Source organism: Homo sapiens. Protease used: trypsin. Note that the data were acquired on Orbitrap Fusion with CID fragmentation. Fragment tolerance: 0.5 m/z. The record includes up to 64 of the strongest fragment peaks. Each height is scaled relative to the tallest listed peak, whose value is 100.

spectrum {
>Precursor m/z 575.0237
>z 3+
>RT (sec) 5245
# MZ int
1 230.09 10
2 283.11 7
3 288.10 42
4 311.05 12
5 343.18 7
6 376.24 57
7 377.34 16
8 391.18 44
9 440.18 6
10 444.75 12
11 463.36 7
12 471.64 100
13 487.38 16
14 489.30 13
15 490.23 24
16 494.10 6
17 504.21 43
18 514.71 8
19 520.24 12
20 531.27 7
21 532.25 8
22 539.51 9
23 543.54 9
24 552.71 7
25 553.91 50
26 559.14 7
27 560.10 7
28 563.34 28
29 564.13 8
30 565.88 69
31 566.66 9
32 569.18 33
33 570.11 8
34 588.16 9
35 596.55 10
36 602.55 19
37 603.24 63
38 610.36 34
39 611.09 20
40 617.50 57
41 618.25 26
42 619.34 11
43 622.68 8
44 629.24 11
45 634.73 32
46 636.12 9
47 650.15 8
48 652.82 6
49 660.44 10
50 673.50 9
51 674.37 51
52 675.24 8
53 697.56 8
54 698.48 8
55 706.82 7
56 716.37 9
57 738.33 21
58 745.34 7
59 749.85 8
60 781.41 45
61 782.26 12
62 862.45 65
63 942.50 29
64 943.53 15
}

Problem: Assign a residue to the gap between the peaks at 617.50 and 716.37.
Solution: Measured gap 98.87 versus residue mass 99.07: a match to valine (V).

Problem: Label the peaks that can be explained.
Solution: 471.64 [y6²⁺ or y8³⁺], 376.24 [y1], 617.50 [y3], 674.37 [b9²⁺], 553.91 [b7²⁺], 781.41 [b4], 391.18 [b4²⁺], 504.21 [y2 or b6²⁺], 610.36 [b8²⁺], 569.18 [prec-H2O³⁺], 942.50 [y6], 377.34 [y1 M+1], 943.53 [y6 M+1], 311.05 [b2], 782.26 [b4 M+1], 716.37 [y4], 706.82 [y8²⁺], 283.11 [a2], 440.18 [b5²⁺]

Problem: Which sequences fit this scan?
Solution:
1. YFLK(+229.16)PEVLQK(+229.16) (high)

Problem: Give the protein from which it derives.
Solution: Neutral cholesterol ester hydrolase 1 (NCEH1, Q6PIU2), residues 168 to 177.